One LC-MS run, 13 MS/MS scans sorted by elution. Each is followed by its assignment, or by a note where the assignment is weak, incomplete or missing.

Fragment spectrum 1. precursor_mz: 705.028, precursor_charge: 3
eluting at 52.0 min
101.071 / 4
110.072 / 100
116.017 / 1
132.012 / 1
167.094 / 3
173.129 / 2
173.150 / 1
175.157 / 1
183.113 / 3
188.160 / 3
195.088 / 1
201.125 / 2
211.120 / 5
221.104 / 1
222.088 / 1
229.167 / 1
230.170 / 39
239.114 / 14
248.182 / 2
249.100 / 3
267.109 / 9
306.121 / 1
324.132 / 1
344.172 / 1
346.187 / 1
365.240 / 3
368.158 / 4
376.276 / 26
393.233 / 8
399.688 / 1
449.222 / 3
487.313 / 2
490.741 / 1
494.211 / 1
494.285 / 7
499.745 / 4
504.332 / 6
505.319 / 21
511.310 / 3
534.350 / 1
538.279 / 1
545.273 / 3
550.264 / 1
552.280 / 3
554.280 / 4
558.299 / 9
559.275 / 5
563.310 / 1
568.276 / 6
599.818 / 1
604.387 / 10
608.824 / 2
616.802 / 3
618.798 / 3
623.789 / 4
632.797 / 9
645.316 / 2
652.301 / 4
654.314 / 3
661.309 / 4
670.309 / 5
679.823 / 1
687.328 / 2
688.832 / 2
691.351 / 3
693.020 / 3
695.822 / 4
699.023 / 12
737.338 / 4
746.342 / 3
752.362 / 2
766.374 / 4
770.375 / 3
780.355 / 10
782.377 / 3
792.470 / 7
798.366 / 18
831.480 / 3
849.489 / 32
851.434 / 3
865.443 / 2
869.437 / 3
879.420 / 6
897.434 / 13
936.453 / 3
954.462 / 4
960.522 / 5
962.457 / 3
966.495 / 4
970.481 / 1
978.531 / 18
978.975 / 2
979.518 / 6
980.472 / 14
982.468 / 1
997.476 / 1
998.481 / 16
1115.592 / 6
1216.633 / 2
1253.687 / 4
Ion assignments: no ion series assigned
Rank 1: no peptide assigned

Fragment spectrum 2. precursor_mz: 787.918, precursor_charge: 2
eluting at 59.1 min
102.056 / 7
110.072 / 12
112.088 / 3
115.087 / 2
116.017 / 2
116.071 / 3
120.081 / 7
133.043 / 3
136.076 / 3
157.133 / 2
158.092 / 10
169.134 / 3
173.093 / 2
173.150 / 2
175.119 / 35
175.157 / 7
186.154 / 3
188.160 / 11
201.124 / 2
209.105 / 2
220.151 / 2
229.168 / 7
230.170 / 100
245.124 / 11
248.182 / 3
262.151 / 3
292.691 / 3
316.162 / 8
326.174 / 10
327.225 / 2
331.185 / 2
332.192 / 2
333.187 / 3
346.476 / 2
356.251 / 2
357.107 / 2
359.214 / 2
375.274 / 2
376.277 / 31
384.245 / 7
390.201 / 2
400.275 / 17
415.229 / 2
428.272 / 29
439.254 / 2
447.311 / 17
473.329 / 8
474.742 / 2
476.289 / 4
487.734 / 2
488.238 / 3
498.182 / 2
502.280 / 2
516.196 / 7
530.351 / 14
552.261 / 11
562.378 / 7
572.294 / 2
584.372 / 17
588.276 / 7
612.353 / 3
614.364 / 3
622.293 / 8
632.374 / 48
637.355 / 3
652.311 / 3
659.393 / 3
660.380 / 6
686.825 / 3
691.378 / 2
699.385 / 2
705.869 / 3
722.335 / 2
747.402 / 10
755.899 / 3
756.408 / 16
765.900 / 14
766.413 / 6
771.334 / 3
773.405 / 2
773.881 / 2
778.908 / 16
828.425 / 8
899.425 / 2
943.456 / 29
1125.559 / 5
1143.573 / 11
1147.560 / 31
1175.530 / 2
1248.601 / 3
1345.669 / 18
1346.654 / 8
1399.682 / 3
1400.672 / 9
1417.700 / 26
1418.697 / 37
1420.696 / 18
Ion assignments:
cleaved tag: 230.170
y6: 632.374
y1: 175.119
y11: 1147.560
b7: 943.456
b2: 428.272
a2: 400.275
prec-H2O²⁺: 778.908
y2-NH3: 245.124
b9: 1143.573
y1-NH3: 158.092
y7: 747.402
y3-NH3: 316.162
b6: 828.425
imm E: 102.056
internal PSSED: 516.196
b9-H2O: 1125.559
y3: 333.187
y6-H2O: 614.364
y2: 262.151
imm R-NH3: 112.088
y12: 1248.601
b4: 612.353
b1: 327.225
b5: 699.385
y4-NH3: 415.229
Rank 1: (tmt)-PTPSSEDLSVASR
Match confidence: almost certain
Order not fixed by the main ion series: P3-S4, L8-S9

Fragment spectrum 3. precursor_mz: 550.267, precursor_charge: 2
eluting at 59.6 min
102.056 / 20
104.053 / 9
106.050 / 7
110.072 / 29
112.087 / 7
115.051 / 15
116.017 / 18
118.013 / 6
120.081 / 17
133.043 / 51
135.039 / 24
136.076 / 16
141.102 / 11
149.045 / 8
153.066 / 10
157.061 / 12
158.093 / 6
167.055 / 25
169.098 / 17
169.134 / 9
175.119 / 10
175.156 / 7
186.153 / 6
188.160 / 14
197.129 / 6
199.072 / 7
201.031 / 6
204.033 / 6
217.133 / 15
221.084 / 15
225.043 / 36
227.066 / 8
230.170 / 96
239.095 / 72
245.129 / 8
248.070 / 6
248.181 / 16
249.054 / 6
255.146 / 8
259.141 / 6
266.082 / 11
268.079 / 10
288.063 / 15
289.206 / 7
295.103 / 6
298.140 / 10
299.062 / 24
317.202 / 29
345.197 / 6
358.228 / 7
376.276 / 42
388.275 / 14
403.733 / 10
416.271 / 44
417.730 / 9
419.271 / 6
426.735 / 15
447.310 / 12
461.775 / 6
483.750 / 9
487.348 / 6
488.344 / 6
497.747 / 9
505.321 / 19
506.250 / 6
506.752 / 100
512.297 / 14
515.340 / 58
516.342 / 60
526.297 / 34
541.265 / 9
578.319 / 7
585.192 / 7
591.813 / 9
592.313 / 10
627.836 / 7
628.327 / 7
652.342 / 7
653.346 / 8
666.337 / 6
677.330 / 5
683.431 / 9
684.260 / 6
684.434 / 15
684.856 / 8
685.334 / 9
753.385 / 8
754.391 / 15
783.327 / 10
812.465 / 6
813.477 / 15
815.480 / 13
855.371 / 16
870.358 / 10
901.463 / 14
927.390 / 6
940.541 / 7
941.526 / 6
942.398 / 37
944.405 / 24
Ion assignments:
cleaved tag: 230.170
b3: 515.340
imm C(cam): 133.043
b2: 416.271
b1: 317.202
a2: 388.275
y2: 266.082
y7: 783.327
prec-H2O²⁺: 541.265
b5: 683.431
y5: 585.192
a1: 289.206
y1: 106.050
y2-H2O: 248.070
a3: 487.348
y6: 684.260
Rank 1: (tmt)-SVVPAEC(cam)S, carrying a sodium ion in place of a proton (+21.982 Da) at an undetermined site
Match confidence: about even

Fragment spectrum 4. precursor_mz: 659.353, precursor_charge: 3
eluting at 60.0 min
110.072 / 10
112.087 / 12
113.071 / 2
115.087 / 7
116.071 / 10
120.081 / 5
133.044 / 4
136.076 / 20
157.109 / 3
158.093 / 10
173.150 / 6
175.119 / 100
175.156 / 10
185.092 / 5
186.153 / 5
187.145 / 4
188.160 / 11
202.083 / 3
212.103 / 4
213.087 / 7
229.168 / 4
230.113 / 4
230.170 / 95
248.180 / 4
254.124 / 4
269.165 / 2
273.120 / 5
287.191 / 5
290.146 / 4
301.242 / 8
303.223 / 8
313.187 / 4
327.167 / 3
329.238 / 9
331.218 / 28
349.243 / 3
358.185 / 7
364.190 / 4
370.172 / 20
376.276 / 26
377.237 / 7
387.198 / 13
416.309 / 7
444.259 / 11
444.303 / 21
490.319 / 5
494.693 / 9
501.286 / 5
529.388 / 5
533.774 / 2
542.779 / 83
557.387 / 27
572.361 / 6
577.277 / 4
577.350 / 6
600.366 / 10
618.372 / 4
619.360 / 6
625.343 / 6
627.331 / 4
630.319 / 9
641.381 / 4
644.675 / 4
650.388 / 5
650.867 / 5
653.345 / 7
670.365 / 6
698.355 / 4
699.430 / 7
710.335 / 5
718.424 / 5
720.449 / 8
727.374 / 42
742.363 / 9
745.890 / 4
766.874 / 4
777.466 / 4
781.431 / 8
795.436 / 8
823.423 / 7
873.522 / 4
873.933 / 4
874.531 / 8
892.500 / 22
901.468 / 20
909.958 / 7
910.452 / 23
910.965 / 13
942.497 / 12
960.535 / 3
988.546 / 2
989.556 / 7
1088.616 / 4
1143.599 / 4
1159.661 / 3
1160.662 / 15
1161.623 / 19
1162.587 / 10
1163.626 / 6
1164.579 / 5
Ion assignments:
y1: 175.119
cleaved tag: 230.170
y10²⁺: 542.779
y7: 727.374
b1: 331.218
b3: 557.387
b6: 892.500
b2: 444.303
b15²⁺: 901.468
imm Y: 136.076
y3-NH3: 370.172
y3: 387.198
imm R-NH3: 112.087
y1-NH3: 158.093
y6: 630.319
a1: 303.223
b4: 720.449
b13²⁺: 795.436
prec-H2O³⁺: 653.345
internal SNR: 358.185
a2: 416.309
y15²⁺: 823.423
internal PD: 213.087
b9²⁺: 625.343
y13²⁺: 710.335
y2-NH3: 273.120
internal PS: 185.092
a3: 529.388
y2: 290.146
b12²⁺: 745.890
y14²⁺: 766.874
b5: 777.466
y7²⁺: 364.190
internal SN: 202.083
y1-H2O: 157.109
y10-H2O²⁺: 533.774
Rank 1: (tmt)-TIIYGN(deam)SNRPSGVPDR
Match confidence: almost certain
Order not fixed by the main ion series: S7-R9, S11-G12

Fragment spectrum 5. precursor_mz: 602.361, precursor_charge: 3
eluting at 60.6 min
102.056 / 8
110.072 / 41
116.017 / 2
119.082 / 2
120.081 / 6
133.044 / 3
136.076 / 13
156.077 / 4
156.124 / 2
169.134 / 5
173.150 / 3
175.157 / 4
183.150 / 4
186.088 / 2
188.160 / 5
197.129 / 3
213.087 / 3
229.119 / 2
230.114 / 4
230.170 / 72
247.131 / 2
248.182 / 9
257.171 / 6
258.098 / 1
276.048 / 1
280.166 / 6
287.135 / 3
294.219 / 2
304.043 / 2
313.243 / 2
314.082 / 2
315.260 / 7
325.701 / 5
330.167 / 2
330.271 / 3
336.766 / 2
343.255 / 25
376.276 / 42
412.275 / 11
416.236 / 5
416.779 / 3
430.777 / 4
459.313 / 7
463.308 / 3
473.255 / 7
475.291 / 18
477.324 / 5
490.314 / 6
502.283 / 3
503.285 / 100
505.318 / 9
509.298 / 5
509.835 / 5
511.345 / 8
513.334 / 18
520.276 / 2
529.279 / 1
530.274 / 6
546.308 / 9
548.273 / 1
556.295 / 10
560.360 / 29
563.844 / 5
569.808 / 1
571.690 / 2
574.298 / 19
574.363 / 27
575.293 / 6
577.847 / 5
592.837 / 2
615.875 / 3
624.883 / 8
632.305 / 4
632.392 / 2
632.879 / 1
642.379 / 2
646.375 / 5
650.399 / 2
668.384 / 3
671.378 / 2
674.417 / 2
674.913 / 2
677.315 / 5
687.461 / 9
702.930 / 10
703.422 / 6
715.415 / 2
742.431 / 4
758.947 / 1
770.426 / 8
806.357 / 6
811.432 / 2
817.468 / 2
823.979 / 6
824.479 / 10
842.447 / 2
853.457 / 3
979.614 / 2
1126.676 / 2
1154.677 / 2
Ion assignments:
cleaved tag: 230.170
y1: 376.276
imm H: 110.072
y2: 513.334
y2²⁺: 257.171
imm F: 120.081
b5²⁺: 577.847
b6²⁺: 646.375
y3²⁺: 325.701
b3²⁺: 430.777
imm C(cam): 133.044
y3: 650.399
b5: 1154.677
b1²⁺: 294.219
Rank 1: (tmt)-K(tmt)LC(cam)FFHHK(tmt) with an M+1 precursor
Match confidence: highly likely
Order not fixed by the main ion series: L2-C3

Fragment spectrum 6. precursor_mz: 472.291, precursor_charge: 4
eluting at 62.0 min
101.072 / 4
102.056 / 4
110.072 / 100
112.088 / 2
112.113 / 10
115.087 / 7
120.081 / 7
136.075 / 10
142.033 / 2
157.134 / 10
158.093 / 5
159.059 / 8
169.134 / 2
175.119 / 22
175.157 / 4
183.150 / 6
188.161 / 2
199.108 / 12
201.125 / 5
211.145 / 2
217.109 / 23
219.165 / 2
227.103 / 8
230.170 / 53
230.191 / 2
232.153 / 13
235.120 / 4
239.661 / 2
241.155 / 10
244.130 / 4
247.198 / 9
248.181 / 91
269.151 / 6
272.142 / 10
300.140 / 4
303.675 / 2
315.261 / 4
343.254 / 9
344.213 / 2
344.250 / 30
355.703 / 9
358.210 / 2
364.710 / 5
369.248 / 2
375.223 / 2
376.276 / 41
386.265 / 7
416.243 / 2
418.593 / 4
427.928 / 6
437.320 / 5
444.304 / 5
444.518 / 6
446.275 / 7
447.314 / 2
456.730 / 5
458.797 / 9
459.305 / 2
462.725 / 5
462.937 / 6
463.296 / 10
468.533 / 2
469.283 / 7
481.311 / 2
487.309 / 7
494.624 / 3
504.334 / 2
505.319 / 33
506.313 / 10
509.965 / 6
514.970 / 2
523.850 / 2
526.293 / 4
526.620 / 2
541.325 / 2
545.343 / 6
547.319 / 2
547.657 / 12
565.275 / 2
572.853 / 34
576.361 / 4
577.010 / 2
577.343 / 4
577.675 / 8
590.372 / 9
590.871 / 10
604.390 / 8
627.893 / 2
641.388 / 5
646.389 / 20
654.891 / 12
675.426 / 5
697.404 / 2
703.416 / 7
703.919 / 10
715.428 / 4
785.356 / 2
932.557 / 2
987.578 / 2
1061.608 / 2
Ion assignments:
imm H: 110.072
cleaved tag: 230.170
y1: 376.276
b6²⁺: 572.853
y2: 505.319
b1: 343.254
b4²⁺: 458.797
y3: 604.390
y2-H2O: 487.309
b7³⁺: 427.928
b7²⁺: 641.388
imm E: 102.056
a1: 315.261
y9³⁺: 514.970
Rank 1: (tmt)-LK(tmt)SELDHVEK(tmt) with an M+1 precursor
Match confidence: almost certain
Order not fixed by the main ion series: K2-E4, L5-D6

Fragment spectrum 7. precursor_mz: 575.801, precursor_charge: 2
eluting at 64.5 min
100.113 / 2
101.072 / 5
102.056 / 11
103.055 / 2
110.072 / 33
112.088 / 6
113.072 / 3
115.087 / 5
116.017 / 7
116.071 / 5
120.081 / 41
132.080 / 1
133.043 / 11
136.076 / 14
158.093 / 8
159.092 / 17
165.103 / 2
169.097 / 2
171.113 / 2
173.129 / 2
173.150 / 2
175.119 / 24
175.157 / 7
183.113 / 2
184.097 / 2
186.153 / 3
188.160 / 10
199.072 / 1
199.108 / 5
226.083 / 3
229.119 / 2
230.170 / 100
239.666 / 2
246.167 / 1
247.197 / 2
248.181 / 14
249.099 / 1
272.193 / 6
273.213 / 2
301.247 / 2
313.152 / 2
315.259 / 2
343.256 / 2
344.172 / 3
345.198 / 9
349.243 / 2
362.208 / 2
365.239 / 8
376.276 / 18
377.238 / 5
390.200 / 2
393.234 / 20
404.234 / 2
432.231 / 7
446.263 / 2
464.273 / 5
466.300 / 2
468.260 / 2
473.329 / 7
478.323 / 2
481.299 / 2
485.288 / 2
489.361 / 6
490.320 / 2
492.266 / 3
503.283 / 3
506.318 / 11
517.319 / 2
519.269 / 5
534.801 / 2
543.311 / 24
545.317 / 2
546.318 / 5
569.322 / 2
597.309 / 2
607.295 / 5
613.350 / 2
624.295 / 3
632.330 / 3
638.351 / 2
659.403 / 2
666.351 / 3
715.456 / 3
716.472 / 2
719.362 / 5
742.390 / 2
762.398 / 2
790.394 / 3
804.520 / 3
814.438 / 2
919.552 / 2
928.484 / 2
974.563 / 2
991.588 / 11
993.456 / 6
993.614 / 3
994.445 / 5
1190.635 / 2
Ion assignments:
cleaved tag: 230.170
y1: 175.119
imm W: 159.092
imm C(cam): 133.043
imm E: 102.056
y1-NH3: 158.093
y3: 432.231
imm R-NH3: 112.088
b4: 719.362
y4: 519.269
y2-NH3: 344.172
b3: 632.330
b2: 503.283
b5: 790.394
b1: 390.200
a5: 762.398
a1: 362.208
Rank 1: (tmt)-C(cam)LESAWR
Match confidence: more likely than not

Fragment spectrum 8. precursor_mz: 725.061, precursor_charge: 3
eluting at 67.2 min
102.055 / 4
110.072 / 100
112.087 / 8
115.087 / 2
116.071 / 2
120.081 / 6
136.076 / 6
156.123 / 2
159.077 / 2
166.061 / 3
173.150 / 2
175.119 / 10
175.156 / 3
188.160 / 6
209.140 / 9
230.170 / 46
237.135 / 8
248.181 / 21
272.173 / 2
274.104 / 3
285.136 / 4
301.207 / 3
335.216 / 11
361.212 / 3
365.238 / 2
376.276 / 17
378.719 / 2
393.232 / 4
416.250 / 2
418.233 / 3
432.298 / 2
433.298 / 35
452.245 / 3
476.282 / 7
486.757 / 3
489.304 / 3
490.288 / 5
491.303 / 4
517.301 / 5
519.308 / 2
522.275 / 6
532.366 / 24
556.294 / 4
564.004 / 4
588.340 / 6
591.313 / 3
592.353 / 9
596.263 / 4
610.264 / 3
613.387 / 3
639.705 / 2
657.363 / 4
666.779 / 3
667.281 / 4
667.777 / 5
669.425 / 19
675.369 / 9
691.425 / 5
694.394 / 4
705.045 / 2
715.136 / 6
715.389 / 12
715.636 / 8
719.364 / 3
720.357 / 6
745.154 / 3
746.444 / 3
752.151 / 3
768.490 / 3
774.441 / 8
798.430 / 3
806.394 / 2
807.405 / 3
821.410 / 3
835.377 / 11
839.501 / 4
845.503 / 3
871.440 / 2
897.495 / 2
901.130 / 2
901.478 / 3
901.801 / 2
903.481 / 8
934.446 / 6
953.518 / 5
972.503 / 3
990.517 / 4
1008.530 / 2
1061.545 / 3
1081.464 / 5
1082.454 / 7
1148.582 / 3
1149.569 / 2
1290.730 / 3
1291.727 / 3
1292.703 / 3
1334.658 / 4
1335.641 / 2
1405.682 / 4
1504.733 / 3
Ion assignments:
imm H: 110.072
cleaved tag: 230.170
y2: 433.298
y3: 532.366
y4: 669.425
y1: 376.276
y4²⁺: 335.216
internal VH-CO: 209.140
b5: 675.369
internal VH: 237.135
b6: 774.441
b7: 903.481
y7-NH3²⁺: 476.282
b4: 588.340
b3: 517.301
imm E: 102.055
b5-H2O: 657.363
b8: 990.517
b13: 1405.682
b12: 1334.658
b10: 1148.582
b2: 418.233
a6: 746.444
b9: 1061.545
internal SGE: 274.104
b1: 361.212
y5: 768.490
b8-H2O: 972.503
b15²⁺: 821.410
a3: 489.304
internal AS: 159.077
Rank 1: (tmt)-MGVASVESASGEAVHVGK(tmt)
Match confidence: almost certain
Order not fixed by the main ion series: G11-E12

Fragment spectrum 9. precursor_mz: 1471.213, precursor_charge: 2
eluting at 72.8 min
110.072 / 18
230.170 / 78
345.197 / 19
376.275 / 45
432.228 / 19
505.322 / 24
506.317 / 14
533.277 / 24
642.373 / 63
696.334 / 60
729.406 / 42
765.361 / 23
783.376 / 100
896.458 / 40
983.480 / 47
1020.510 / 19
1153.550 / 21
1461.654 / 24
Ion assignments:
b5: 783.376
cleaved tag: 230.170
y3: 642.373
b4: 696.334
b7: 983.480
y1: 376.275
y4: 729.406
b6: 896.458
b3: 533.277
y2: 505.322
b5-H2O: 765.361
b9-H2O: 1153.550
b2: 432.228
b1: 345.197
imm H: 110.072
Rank 1: (tmt)-DSTYSLSSTLTMSSTEYQSHEK(tmt) with an M+1 precursor
Match confidence: highly likely
Order not fixed by the main ion series: S8-Q18

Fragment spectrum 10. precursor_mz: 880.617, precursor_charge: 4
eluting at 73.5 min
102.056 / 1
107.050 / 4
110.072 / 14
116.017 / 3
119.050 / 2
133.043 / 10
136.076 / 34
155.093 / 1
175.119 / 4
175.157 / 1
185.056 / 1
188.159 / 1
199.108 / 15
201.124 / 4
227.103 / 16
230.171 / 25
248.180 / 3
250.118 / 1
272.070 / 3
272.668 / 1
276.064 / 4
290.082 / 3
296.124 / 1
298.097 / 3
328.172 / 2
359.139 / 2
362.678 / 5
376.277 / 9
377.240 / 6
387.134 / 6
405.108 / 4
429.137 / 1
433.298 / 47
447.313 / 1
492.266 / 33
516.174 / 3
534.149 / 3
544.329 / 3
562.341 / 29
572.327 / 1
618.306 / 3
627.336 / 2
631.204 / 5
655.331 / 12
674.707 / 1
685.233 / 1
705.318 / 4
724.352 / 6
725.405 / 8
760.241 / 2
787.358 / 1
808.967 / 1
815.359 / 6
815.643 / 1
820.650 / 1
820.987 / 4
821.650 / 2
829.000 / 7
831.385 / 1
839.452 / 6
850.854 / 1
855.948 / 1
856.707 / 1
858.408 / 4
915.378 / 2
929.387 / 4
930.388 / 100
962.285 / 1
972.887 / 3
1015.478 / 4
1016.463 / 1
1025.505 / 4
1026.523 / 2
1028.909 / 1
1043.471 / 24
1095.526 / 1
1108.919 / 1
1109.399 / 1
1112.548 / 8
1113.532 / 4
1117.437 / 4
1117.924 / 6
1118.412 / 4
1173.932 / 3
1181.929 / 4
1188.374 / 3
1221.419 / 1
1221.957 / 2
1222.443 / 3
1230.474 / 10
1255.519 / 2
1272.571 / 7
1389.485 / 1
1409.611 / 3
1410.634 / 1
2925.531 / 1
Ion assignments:
b5: 930.388
y2: 433.298
imm Y: 136.076
b2: 492.266
y3: 562.341
cleaved tag: 230.171
b6: 1043.471
imm H: 110.072
b3: 655.331
imm C(cam): 133.043
y1: 376.277
y4: 725.405
y8: 1112.548
y9: 1272.571
y5: 839.452
b1: 377.240
b4: 815.359
a6: 1015.478
y7: 1025.505
y16²⁺: 1117.437
internal C(cam)D: 276.064
y10²⁺: 705.318
y17²⁺: 1181.929
internal C(cam)ED: 405.108
internal EC(cam): 290.082
y3-H2O: 544.329
y10: 1409.611
internal HC(cam): 298.097
internal EC(cam)ED: 534.149
internal EC(cam)-H2O: 272.070
y14²⁺: 972.887
a3: 627.336
y13²⁺: 915.378
imm E: 102.056
y16-NH3²⁺: 1108.919
internal C(cam)MH: 429.137
y3-H2O²⁺: 272.668
y8-NH3: 1095.526
y15-NH3²⁺: 1028.909
y12²⁺: 850.854
Rank 1: (tmt)-FDYC(cam)DIP(ox)EC(cam)EDEC(cam)MHC(cam)SGENYEGK(tmt) with an M+1 precursor
Match confidence: highly likely
Order not fixed by the main ion series: C9-E10, C13-M14, G18-E19

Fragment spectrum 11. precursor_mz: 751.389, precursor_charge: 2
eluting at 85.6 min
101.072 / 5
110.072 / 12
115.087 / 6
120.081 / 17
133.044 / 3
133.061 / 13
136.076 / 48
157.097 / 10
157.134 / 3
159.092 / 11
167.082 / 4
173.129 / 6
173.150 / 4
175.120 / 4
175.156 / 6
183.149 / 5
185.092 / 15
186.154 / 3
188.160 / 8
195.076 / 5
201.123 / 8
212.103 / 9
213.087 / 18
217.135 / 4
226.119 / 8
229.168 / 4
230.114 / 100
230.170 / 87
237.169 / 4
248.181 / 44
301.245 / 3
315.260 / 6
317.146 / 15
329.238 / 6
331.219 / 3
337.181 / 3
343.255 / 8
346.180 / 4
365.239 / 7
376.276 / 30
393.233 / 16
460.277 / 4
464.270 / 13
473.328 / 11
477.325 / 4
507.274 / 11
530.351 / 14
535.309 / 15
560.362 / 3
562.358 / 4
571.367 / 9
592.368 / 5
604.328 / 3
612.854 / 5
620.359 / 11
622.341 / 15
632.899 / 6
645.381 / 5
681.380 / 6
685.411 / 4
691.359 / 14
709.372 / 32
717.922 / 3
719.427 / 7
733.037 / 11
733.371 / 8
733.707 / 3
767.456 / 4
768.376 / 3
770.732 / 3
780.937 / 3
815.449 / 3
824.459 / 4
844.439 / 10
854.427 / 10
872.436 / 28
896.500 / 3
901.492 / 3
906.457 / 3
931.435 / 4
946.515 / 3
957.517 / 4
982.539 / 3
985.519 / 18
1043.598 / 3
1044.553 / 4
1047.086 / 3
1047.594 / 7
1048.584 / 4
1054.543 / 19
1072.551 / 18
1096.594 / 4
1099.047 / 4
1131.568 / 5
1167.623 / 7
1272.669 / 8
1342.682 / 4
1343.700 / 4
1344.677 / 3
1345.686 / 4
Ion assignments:
y2: 230.114
cleaved tag: 230.170
imm Y: 136.076
b5: 709.372
b6: 872.436
b8-H2O: 1054.543
y2-NH3: 213.087
b7: 985.519
b8: 1072.551
b1: 393.233
b3: 535.309
y3: 317.146
b4: 622.341
internal SP: 185.092
b5-H2O: 691.359
y1: 133.061
b2: 464.270
internal SP-CO: 157.097
b6-H2O: 854.427
a6: 844.439
y2-H2O: 212.103
internal LS: 201.123
b10: 1272.669
a1: 365.239
b9-H2O: 1167.623
internal LS-CO: 173.129
a5: 681.380
a8: 1044.553
internal SP-H2O: 167.082
b4-H2O: 604.328
Rank 1: (tmt)-YAASSYLSLSPN
Match confidence: almost certain
Order not fixed by the main ion series: none

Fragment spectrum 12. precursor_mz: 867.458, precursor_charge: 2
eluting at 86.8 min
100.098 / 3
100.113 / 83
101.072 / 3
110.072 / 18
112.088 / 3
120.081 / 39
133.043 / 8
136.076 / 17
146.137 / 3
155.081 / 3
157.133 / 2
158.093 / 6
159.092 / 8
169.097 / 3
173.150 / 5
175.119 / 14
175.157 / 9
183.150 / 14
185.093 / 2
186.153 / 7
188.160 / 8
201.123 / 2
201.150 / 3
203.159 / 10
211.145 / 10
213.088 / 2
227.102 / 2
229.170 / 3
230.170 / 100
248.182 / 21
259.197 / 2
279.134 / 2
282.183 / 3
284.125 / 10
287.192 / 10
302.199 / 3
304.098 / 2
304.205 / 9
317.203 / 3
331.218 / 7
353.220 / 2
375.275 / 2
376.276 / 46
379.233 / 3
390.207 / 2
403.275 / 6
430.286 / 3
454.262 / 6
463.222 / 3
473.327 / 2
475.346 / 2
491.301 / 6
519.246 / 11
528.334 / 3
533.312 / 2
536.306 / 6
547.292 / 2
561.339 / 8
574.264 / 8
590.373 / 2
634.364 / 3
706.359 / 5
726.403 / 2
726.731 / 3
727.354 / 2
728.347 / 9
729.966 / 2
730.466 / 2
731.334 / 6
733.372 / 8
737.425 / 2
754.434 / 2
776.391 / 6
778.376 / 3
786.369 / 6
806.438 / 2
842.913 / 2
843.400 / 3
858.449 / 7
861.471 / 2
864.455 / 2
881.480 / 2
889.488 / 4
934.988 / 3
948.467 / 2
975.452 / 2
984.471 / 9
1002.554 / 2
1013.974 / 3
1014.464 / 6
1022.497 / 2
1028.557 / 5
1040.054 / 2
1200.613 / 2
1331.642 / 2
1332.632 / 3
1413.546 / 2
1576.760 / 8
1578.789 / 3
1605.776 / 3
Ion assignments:
cleaved tag: 230.170
imm F: 120.081
y1: 175.119
y4: 519.246
b1: 287.192
prec-NH3²⁺: 858.449
b5: 776.391
y6: 731.334
y1-NH3: 158.093
b6: 889.488
imm R-NH3: 112.088
y11-NH3: 1332.632
y11-H2O: 1331.642
b7: 1002.554
y3: 390.207
y10-H2O: 1200.613
a1: 259.197
Rank 1: (tmt)-GPMFNLLPDETNR with an M+1 precursor
Match confidence: about even

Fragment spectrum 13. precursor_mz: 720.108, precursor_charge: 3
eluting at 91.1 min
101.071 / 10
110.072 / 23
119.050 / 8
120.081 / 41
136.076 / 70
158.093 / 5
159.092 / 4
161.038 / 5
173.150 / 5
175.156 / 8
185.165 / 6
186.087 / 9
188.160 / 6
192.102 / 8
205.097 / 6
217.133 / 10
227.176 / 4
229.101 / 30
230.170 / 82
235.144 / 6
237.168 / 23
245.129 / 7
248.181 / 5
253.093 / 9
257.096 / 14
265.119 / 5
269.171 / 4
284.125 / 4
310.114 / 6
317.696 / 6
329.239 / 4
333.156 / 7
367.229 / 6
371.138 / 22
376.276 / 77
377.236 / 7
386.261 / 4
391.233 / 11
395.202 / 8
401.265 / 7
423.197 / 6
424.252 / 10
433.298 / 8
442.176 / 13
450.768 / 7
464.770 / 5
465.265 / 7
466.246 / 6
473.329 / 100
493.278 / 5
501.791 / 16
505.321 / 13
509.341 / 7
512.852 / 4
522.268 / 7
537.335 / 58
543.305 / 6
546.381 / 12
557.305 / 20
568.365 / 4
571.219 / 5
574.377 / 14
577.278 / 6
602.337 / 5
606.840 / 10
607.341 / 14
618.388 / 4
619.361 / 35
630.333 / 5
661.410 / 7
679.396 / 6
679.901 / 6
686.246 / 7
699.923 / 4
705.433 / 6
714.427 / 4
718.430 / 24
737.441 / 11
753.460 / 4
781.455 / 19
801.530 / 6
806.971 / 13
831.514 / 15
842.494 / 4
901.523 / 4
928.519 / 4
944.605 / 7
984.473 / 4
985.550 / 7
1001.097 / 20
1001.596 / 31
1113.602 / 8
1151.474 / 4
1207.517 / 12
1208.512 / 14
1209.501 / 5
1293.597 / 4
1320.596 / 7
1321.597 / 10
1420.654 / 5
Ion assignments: no ion series assigned
Rank 1: no reliable match

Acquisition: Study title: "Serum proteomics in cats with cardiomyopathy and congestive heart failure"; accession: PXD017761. The sample derives from Felis catus. Conditions of this sample: material: serum. For digestion, trypsin was used. Data acquired on Q Exactive.